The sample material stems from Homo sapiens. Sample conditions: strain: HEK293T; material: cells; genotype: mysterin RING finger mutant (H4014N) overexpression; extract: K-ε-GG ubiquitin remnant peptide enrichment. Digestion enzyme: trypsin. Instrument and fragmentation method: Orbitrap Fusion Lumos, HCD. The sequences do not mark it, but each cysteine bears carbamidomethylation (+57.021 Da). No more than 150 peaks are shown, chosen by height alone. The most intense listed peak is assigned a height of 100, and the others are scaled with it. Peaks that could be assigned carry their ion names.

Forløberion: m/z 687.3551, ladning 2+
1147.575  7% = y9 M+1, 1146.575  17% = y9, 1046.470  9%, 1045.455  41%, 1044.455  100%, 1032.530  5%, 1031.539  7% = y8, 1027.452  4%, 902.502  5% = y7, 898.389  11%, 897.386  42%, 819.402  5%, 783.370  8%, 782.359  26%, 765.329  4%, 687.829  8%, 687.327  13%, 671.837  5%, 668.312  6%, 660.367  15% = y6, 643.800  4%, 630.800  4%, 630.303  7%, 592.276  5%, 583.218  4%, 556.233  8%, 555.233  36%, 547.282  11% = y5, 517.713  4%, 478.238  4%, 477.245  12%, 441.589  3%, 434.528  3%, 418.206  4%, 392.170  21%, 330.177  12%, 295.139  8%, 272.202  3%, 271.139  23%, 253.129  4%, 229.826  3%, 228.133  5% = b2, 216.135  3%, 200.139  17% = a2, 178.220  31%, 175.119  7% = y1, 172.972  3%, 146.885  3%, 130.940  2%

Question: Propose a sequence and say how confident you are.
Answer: NIDEK[+114.0429]LTEAAR 99%